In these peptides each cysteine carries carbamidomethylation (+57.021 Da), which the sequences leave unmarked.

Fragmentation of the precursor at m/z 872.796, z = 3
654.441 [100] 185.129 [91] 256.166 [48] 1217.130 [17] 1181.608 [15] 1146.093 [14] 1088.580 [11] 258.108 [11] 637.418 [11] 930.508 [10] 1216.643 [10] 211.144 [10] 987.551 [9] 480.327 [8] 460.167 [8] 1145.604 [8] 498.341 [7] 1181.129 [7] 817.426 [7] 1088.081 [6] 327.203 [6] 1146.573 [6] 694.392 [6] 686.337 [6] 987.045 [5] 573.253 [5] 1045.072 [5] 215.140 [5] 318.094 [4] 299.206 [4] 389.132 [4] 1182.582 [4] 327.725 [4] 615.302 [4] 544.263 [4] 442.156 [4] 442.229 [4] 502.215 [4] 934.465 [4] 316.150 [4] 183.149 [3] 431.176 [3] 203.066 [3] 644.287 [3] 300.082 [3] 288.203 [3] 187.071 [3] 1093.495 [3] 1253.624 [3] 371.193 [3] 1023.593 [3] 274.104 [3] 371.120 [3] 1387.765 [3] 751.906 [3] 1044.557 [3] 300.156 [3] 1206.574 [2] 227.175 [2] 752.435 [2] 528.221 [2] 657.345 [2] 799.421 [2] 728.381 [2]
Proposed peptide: ALAADSDILLMDEAFSALDPLIRR (0.90)
PTMs: none
Theoretical neutral mass: 2615.3629 Da
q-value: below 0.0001
Precursor neutral mass: 2615.366 Da
Labelled peaks:
* 183.15 = int PL-CO
* 185.13 = b2
* 187.07 = int AD
* 203.07 = int DS
* 211.14 = int PL
* 227.18 = int IL
* 256.17 = b3
* 258.11 = int AAD
* 274.10 = int ADS
* 299.21 = a4
* 300.08 = int DSD-H2O
* 300.16 = int ALD
* 316.15 = int SDI
* 318.09 = int DSD
* 327.20 = b4
* 327.73 = y5++
* 371.19 = int LAAD
* 389.13 = int ADSD
* 431.18 = int DSDI
* 442.23 = b5
* 480.33 = int PLIR
* 637.42 = y5-NH3
* 644.29 = b7
* 654.44 = y5
* 694.39 = y12++
* 751.91 = y13++
* 752.44 = y6-NH3
* 817.43 = y14++
* 930.51 = y16++
* 987.05 = y17++
* 987.55 = y17++ iso1
* 1023.59 = y9-NH3
* 1044.56 = y18++
* 1088.08 = y19++
* 1088.58 = y19++ iso1
* 1145.60 = y20++
* 1181.13 = y21++
* 1216.64 = y22++
* 1387.77 = y12

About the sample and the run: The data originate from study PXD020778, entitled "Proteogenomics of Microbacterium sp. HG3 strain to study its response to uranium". Sample species: Microbacterium sp. Experimental condition: strain: HG3. Proteolytic enzyme: trypsin. The instrument in this experiment was Q Exactive HF.